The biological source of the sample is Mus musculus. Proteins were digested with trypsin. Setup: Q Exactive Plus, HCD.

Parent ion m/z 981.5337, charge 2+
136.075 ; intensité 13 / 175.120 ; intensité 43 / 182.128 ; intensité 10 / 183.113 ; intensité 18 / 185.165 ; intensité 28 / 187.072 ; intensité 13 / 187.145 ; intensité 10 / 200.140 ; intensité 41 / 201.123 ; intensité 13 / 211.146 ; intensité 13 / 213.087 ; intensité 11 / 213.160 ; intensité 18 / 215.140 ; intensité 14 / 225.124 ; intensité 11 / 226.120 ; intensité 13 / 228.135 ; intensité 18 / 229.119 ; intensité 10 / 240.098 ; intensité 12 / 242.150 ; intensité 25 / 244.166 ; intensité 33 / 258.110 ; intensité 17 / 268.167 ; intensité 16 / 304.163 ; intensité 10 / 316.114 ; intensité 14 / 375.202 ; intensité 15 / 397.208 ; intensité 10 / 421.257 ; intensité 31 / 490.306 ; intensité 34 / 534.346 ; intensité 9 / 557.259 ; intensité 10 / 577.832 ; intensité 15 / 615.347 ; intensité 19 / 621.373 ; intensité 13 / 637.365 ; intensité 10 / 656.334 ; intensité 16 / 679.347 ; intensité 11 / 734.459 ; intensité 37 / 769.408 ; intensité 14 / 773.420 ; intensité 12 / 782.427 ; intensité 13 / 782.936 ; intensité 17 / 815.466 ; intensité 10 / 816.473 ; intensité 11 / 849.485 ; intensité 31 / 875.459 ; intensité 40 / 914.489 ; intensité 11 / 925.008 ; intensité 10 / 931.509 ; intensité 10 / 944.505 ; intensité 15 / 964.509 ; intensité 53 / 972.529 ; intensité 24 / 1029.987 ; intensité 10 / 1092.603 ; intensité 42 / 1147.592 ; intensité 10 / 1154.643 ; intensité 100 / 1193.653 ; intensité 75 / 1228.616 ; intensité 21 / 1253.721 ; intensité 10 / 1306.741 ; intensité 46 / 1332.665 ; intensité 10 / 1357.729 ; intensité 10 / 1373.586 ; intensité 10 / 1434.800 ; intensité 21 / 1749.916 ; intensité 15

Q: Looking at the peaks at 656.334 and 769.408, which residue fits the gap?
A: Taking the difference yields 113.074, in agreement with leucine or isoleucine (L/I), residue mass 113.084.

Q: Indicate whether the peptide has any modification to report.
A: Negative.

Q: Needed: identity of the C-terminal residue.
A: Residue: arginine (R).

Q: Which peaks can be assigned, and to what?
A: [(1193.653, "y10+"), (964.509, "y8+"), (1306.741, "y11+"), (175.120, "y1+"), (1092.603, "y9+"), (875.459, "y15++"), (734.459, "y6+"), (421.257, "y3+"), (849.485, "y7+"), (185.165, "a2+"), (242.150, "int(QL)"), (972.529, "p-H2O++"), (1228.616, "b11+"), (1434.800, "y12+"), (183.113, "int(IS-H2O)"), (213.160, "b2+"), (258.110, "int(EQ)"), (782.936, "y13++ iso1"), (656.334, "b6+"), (1749.916, "y15+"), (215.140, "int(LT)"), (769.408, "b7+"), (316.114, "int(GEE)"), (187.072, "int(GE)"), (782.427, "y13++"), (201.123, "int(IS)"), (621.373, "y5+"), (240.098, "int(EQ-H2O)"), (773.420, "y13-H2O++"), (229.119, "int(DI)"), (187.145, "int(LT-CO)"), (534.346, "y4+")]

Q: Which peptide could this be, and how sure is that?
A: LVGEEQLTKDDISIFVR
Match probability: 0.99

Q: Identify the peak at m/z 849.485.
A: m/z 849.485, ion y7+, the last 7 residues (DISIFVR), charge 1+.

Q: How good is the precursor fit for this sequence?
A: Computed m/z 981.5308, giving +3.0 ppm error.

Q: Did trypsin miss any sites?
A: 1 in total, after K9.

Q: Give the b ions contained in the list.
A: b2, b6, b7 and b11.